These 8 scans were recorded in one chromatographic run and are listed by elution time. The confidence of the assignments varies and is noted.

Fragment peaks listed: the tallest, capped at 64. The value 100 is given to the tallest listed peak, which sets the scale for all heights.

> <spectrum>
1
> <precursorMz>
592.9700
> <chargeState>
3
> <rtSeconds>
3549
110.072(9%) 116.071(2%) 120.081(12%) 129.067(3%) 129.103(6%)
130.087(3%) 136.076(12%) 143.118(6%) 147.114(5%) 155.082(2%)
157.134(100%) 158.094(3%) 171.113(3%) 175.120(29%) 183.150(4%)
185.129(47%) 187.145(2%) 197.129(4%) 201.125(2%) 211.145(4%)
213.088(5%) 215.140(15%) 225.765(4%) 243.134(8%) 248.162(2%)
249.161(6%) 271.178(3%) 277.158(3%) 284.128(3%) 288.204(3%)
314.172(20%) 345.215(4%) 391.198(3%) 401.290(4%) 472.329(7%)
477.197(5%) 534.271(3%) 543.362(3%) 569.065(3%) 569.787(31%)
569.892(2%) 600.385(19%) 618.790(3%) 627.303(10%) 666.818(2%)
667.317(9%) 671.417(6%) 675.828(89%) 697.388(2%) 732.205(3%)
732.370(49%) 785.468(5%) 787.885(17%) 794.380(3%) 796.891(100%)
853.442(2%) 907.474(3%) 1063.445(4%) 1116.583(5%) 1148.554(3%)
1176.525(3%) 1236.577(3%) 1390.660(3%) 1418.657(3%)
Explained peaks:
175.120: y1 +R
288.204: y2 +I
401.290: y3 +L
472.329: y4 +A
543.362: y5 +A
600.385: y6 +G
671.417: y7 +A
785.468: y8 +N
534.271: y10++ +ME[Cation:Na]
569.787: y11++ +A
627.303: y12++ +D
675.828: y13++ +P
732.370: y14++ +L
796.891: y15++ +E
853.442: y16++ +I
185.129: b2 +AI
314.172: b3 +E
158.094: y1-NH3
271.178: y2-NH3
1236.577: y12-NH3
618.790: y12-NH3++
666.818: y13-H2O++
667.317: y13-NH3++
787.885: y15-H2O++
157.134: a2
129.067: int(AG)
183.150: int(LP-CO)
211.145: int(LP)
213.088: int(PD)
215.140: int(IE-CO)
243.134: int(IE)
284.128: int(PDA)
Rank 1: AIELPDAMENAGAALIR + a sodium ion in place of a proton (+21.982 Da) (site open)
Confidence: highly likely

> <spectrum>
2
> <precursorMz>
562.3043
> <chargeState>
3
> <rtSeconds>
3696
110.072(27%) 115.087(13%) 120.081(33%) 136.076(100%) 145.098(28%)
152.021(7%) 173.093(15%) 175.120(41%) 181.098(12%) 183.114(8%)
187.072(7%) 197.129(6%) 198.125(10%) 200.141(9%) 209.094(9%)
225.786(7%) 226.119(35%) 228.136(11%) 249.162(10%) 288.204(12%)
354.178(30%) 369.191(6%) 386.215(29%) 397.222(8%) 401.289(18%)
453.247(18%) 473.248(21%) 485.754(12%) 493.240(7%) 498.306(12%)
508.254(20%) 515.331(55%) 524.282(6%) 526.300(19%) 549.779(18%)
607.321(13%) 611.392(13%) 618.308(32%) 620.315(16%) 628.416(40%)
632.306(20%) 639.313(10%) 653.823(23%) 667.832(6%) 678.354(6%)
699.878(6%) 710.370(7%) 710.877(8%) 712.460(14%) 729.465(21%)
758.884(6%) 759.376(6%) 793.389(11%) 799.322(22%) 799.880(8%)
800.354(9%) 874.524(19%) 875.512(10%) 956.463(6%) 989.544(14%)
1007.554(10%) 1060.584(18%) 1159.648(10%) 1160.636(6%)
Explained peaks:
175.120: y1 +R
288.204: y2 +L
401.289: y3 +L
515.331: y4 +N
628.416: y5 +L
729.465: y6 +T
989.544: y8 +D[Dehydrated]Y
1060.584: y9 +A
1159.648: y10 +V
173.093: b2 +AT
793.389: b8
498.306: y4-NH3
611.392: y5-NH3
874.524: y7-H2O
699.878: y12-NH3++
508.254: b5-H2O
607.321: b6-H2O
678.354: b7-H2O
145.098: a2
198.125: int(PQ-CO)
200.141: int(QV-CO)
226.119: int(PQ)
228.136: int(QV)
354.178: int(PQQ)
453.247: int(PQQV)
524.282: int(PQQVA)
136.076: Y immonium
Rank 1: ATPQQVAD[Dehydrated]YTLNLLR
Confidence: more likely than not

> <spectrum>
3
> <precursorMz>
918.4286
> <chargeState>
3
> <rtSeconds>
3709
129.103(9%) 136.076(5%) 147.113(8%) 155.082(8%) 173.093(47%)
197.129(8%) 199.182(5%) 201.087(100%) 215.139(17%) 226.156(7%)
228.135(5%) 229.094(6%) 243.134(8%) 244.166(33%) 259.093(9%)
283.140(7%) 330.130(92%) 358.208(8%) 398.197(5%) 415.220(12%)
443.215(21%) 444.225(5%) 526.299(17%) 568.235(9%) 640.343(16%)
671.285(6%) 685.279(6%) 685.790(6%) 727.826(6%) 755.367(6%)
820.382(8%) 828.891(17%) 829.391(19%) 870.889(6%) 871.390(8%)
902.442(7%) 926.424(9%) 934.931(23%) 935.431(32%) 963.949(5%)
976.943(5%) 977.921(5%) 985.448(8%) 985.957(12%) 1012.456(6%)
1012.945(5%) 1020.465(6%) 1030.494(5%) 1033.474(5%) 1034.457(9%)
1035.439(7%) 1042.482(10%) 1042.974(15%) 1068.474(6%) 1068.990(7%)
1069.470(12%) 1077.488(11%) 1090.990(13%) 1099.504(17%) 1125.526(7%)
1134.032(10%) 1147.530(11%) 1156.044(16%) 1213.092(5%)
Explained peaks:
147.113: y1 +K
244.166: y2 +P
358.208: y3 +N
526.299: y5 +PA
640.343: y6 +N
755.367: y7 +D
902.442: y8 +F
1030.494: y9 +Q
934.931: y16++
985.448: y17++ +T
1042.482: y18++ +N
1099.504: y19++ +N
1156.044: y20++ +L
201.087: b2 +AE
330.130: b3 +E
443.215: b4 +I
129.103: y1-H2O
226.156: y2-H2O
926.424: y16-NH3++
976.943: y17-NH3++
1033.474: y18-H2O++
1090.990: y19-NH3++
1147.530: y20-NH3++
173.093: a2
415.220: a4
215.139: int(EI-CO)
228.135: int(LN)
229.094: int(NN)
243.134: int(EI)
259.093: int(EE)
283.140: int(NPA)
136.076: Y immonium
935.431: y16++ isotope
985.957: y17++ isotope
Rank 1: AEEILNNTPDAYILQQFDNPANPK with a potassium ion in place of a proton (+37.956 Da) (unlocalised)
Confidence: highly likely

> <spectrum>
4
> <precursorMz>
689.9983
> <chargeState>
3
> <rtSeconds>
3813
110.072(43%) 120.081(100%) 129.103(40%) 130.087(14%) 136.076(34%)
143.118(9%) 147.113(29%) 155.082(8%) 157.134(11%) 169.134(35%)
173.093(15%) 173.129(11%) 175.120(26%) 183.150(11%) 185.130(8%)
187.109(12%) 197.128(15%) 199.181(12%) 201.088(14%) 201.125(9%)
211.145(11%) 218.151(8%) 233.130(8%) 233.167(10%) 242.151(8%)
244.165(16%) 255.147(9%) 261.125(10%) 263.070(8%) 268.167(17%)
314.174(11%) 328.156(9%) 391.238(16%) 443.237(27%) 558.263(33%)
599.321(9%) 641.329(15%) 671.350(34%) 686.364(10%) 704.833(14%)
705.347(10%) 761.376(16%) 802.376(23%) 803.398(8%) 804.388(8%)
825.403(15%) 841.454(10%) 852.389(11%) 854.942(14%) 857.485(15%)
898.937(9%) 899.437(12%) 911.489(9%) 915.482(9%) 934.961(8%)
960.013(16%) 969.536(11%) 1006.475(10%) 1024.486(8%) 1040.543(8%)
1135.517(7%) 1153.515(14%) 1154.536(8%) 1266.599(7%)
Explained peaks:
175.120: y1 +R
443.237: y4 +GNP
558.263: y5 +D
671.350: y6 +L
915.482: y8 +LM
704.833: y12++
761.376: y13++ +I
825.403: y14++ +Q
898.937: y15++ +F
201.088: b2 +EA
1024.486: b9
1153.515: b10 +E
1266.599: b11 +L
255.147: y2-NH3
1006.475: b9-H2O
1135.517: b10-H2O
173.093: a2
120.081: F immonium
899.437: y15++ isotope
Rank 1: EAAFQIINDELMLDGNPR + a sodium ion in place of a proton (+21.982 Da) (site open)
Confidence: highly likely

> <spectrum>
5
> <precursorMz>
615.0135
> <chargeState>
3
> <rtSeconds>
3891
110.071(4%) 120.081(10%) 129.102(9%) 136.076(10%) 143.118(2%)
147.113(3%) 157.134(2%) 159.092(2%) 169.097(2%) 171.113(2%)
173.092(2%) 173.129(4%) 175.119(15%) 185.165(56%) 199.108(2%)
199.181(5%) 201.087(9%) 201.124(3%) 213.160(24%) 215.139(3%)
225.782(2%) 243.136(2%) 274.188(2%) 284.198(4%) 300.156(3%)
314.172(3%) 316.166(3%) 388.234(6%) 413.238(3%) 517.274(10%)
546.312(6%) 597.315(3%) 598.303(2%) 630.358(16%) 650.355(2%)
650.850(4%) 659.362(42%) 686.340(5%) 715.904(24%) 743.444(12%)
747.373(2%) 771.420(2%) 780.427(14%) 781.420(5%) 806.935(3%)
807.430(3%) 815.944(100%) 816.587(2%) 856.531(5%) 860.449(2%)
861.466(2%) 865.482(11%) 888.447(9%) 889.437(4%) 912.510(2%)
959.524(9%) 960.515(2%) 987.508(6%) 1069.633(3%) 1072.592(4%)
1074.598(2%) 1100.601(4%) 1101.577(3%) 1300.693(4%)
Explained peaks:
175.119: y1 +R
274.188: y2 +V
388.234: y3 +N
517.274: y4 +E
630.358: y5 +L
743.444: y6 +L
856.531: y7 +L
1069.633: y10 +GGV
659.362: y12++ +PE[Cation:Na]
715.904: y13++ +I
780.427: y14++ +E
815.944: y15++ +A
865.482: y16++ +V
213.160: b2 +LV
284.198: b3 +A
413.238: b4 +E
888.447: b9
987.508: b10 +V
1100.601: b11 +L
1300.693: y12-NH3
650.355: y12-H2O++
650.850: y12-NH3++
771.420: y14-H2O++
806.935: y15-H2O++
807.430: y15-NH3++
185.165: a2
860.449: a9
959.524: a10
143.118: int(VA-CO)
171.113: int(VA)
173.092: int(AE-CO)
201.087: int(AE)
215.139: int(EI-CO)
243.136: int(EI)
300.156: int(VAE)
314.172: int(AEI)
Rank 1: LVAEIPEGGVLLLENVR + a sodium ion in place of a proton (+21.982 Da) (site open)
Confidence: highly likely

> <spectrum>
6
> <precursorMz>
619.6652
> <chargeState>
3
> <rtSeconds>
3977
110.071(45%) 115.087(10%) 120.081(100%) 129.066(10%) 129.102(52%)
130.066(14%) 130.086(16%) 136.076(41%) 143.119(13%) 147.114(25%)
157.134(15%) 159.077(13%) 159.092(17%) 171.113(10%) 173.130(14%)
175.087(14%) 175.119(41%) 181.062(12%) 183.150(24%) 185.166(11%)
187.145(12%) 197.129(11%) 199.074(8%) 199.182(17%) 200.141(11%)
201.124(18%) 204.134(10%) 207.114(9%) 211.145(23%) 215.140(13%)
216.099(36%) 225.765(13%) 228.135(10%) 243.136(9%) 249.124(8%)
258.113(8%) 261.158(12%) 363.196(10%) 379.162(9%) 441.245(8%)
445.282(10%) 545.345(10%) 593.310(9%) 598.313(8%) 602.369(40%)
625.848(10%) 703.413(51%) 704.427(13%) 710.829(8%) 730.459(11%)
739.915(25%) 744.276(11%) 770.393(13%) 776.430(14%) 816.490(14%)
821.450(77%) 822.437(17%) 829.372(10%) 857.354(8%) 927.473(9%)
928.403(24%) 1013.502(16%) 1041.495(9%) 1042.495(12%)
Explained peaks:
175.119: y1 +R
545.345: y5
602.369: y6 +G
703.413: y7 +T
816.490: y8 +L
625.848: y12++
739.915: y14++ +LD
821.450: y15++ +Y
216.099: b2 +SQ
379.162: b3 +Y
744.276: b6 +LDD[Cation:Na]
857.354: b7 +I
928.403: b8 +A
1041.495: b9 +I
199.074: b2-NH3
829.372: a7
136.076: Y immonium
1042.495: b9 isotope
Rank 1: SQYLDDIAILTGGTVIR + a sodium ion in place of a proton (+21.982 Da) (site open)
Confidence: highly likely

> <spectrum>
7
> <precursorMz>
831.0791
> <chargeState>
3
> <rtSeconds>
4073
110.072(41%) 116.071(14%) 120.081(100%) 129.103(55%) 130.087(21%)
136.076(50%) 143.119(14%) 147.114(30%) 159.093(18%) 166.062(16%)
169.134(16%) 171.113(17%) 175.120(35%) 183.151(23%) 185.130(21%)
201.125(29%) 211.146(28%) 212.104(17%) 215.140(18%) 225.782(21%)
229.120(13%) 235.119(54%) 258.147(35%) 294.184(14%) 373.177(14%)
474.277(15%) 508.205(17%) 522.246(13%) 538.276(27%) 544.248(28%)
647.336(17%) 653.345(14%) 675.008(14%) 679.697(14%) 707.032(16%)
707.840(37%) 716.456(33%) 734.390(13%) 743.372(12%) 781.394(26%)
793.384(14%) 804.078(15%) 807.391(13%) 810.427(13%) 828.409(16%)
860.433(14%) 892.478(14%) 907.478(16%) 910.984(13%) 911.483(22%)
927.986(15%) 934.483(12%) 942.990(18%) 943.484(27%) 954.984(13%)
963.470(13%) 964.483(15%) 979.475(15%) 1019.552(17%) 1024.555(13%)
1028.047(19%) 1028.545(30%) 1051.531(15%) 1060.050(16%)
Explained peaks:
147.114: y1 +K
294.184: y2 +F
538.276: y4 +PM[Oxidation]
907.478: y8
964.483: y9 +G
653.345: y12++ +LDL
892.478: y16++
942.990: y17++ +T
1060.050: y19++ +PH
258.147: b3 +SGL
373.177: b4 +D
934.483: b9
544.248: b10++ +D[Cation:Ca]
707.840: b13++ +VLD
828.409: b16++ +LGA
129.103: y1-H2O
130.087: y1-NH3
474.277: y4-CH4SO
910.984: y17-CH4SO++
1028.047: y19-CH4SO++
1051.531: y19-NH3++
110.072: H immonium
120.081: F immonium
911.483: y17-CH4SO++ isotope
943.484: y17++ isotope
1028.545: y19-CH4SO++ isotope
Rank 1: SGLDPHTLLDVLDLGAIANPM[Oxidation]FK plus a calcium ion in place of two protons (+37.947 Da), site not determined
Confidence: more likely than not
Competing matches: SGLDPHTLLDVLDLGAIANP[Oxidation]MFK and a calcium ion in place of two protons (+37.947 Da), position not fixed by the fragments - less likely
The doubt is over which residue is modified.

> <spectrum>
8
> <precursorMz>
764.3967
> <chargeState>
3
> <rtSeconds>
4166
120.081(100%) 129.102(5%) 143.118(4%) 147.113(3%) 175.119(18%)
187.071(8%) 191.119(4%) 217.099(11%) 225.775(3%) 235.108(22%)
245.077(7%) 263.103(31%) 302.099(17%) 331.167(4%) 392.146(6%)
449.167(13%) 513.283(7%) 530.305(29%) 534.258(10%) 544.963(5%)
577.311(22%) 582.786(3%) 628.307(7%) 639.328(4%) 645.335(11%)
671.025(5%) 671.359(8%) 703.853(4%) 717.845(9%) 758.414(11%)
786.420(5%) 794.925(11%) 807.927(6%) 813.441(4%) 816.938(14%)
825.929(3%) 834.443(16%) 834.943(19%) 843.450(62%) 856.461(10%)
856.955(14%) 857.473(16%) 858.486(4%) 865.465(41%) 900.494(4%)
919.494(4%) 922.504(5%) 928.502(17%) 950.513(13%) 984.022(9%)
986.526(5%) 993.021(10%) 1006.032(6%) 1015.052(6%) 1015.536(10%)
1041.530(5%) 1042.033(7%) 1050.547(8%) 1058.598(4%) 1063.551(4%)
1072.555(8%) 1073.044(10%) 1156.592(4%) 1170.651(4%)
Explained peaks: none
Rank 1: no reliable match

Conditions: Proteins were cut into peptides with trypsin. Ion dissociation was performed by HCD.